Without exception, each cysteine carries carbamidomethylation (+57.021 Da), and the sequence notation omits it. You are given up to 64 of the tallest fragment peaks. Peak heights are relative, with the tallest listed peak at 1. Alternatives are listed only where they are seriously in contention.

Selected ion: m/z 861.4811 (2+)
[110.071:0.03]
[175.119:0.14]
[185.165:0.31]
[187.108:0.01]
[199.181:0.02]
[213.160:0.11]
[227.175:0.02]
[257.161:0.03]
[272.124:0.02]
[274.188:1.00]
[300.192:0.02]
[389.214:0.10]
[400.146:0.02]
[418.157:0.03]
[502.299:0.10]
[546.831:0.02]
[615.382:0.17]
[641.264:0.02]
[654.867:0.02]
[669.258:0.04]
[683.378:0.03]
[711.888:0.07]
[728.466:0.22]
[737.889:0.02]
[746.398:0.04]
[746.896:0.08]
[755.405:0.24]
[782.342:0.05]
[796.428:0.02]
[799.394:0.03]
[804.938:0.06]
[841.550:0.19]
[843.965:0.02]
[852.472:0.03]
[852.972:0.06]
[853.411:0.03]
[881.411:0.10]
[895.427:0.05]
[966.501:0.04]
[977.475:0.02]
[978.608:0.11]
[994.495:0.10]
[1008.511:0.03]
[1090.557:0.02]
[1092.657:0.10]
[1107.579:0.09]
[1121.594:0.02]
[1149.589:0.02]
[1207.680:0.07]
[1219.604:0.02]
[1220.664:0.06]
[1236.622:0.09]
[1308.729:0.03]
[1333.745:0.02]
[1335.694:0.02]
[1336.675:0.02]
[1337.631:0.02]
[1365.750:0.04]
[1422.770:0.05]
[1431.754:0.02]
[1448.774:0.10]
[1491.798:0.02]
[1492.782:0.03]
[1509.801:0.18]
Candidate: LVSGGTDNHLLLLDVR
Certainty: low
Next best: LVSGGTDNHLILIDVR - low
Leucine and isoleucine cannot be told apart here.
Measured neutral mass: 1720.948 Da
Ion assignments, taking the likeliest candidate:
[110.071:0.03] "H immonium"
[175.119:0.14] "y1"
[185.165:0.31] "a2"
[187.108:0.01] "int. VS"
[199.181:0.02] "int. LL-CO"
[213.160:0.11] "b2"
[227.175:0.02] "int. LL"
[257.161:0.03] "y2-NH3"
[272.124:0.02] "none"
[274.188:1.00] "y2"
[300.192:0.02] "b3"
[389.214:0.10] "y3"
[400.146:0.02] "none"
[418.157:0.03] "none"
[502.299:0.10] "y4"
[546.831:0.02] "y9²⁺"
[615.382:0.17] "y5"
[641.264:0.02] "none"
[654.867:0.02] "y11²⁺"
[669.258:0.04] "none"
[683.378:0.03] "y12²⁺"
[711.888:0.07] "y13²⁺"
[728.466:0.22] "y6"
[737.889:0.02] "none"
[746.398:0.04] "y14-H2O²⁺"
[746.896:0.08] "y14-NH3²⁺"
[755.405:0.24] "y14²⁺"
[782.342:0.05] "none"
[796.428:0.02] "y15-NH3²⁺"
[799.394:0.03] "none"
[804.938:0.06] "y15²⁺"
[841.550:0.19] "y7"
[843.965:0.02] "none"
[852.472:0.03] "p-H2O²⁺"
[852.972:0.06] "p-NH3²⁺"
[853.411:0.03] "a9"
[881.411:0.10] "b9"
[895.427:0.05] "none"
[966.501:0.04] "a10"
[977.475:0.02] "b10-NH3"
[978.608:0.11] "y8"
[994.495:0.10] "b10"
[1008.511:0.03] "none"
[1090.557:0.02] "b11-NH3"
[1092.657:0.10] "y9"
[1107.579:0.09] "b11"
[1121.594:0.02] "none"
[1149.589:0.02] "none"
[1207.680:0.07] "y10"
[1219.604:0.02] "none"
[1220.664:0.06] "b12"
[1236.622:0.09] "none"
[1308.729:0.03] "y11"
[1333.745:0.02] "b13"
[1335.694:0.02] "none"
[1336.675:0.02] "none"
[1337.631:0.02] "none"
[1365.750:0.04] "y12"
[1422.770:0.05] "y13"
[1431.754:0.02] "b14-NH3"
[1448.774:0.10] "b14"
[1491.798:0.02] "y14-H2O"
[1492.782:0.03] "y14-NH3"
[1509.801:0.18] "y14"

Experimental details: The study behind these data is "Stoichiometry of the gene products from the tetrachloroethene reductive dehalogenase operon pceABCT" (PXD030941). The biological source of the sample is Dehalobacter restrictus. For digestion, trypsin was used. Mass spectrometer Orbitrap Exploris 480, fragmentation HCD.